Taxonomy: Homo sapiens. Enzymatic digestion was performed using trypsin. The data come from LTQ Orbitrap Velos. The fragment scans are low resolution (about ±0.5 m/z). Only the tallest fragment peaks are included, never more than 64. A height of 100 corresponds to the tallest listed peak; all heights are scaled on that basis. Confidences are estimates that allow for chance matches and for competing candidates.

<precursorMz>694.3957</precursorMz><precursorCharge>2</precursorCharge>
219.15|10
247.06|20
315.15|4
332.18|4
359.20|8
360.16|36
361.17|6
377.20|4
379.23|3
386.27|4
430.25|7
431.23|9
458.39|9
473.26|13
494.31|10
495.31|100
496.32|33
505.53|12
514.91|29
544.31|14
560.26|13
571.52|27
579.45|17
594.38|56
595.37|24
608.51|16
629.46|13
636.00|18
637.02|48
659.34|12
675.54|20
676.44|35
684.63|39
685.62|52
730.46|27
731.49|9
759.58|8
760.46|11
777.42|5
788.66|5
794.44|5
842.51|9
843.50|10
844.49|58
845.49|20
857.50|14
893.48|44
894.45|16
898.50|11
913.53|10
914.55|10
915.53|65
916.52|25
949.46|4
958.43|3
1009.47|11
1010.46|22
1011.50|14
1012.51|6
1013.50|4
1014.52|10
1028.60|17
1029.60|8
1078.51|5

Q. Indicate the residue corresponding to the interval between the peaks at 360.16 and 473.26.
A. Between the peaks lies a gap of 113.10, matching leucine or isoleucine (L/I), for which the residue mass is 113.08.

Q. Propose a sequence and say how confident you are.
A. DMLLANK[Label:13C(6)15N(2)]VPAAAR[Label:13C(6)15N(4)]
Probability correct: 0.99

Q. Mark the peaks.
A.
- a2, 219.15
- b2, 247.06
- a3, 332.18
- b3, 360.16
- b3 13C, 361.17
- y9²⁺, 458.39
- b4, 473.26
- y5, 495.31
- y5 13C, 496.32
- y10²⁺, 514.91
- b5, 544.31
- y11²⁺, 571.52
- y6, 594.38
- y6 13C, 595.37
- y12²⁺, 637.02
- prec-H2O²⁺, 685.62
- y7, 730.46
- y7 13C, 731.49
- b7-NH3, 777.42
- b7, 794.44
- y8, 844.49
- y8 13C, 845.49
- b8, 893.48
- b8 13C, 894.45
- y9-NH3, 898.50
- y9, 915.53
- y9 13C, 916.52
- y10, 1028.60
- y10 13C, 1029.60

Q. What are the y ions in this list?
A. y5, y6, y7, y8, y9, y10, y11 and y12.

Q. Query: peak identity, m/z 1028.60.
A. m/z 1028.60 is labelled y10, which refers to the last 10 residues (LANKVPAAAR), charge 1+.